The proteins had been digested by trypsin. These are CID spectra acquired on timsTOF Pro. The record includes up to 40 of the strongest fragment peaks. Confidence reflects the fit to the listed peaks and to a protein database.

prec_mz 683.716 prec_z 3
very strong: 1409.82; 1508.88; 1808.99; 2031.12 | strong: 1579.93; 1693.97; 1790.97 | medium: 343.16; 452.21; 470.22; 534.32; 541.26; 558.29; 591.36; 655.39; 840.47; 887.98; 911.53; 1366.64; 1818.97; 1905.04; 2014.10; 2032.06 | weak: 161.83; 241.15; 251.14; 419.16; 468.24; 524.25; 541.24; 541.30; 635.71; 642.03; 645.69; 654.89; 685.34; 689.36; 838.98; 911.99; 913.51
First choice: [Formyl]-VLDNAVTQIRPLQQQGIK
Probability correct: 35%
Also possible: none found
Measured neutral mass: 2048.126 Da
Annotation:
mz,ion
911.53,y8+
534.32,y9++
654.89,y11++
1409.82,y12+
1508.88,y13+
1579.93,y14+
1693.97,y15+
1808.99,y16+
470.22,b4+
541.26,b5+
838.98,y15-NH3++
1790.97,y16-H2O+
1905.04,y17-NH3+
452.21,b4-H2O+
343.16,int(LDN)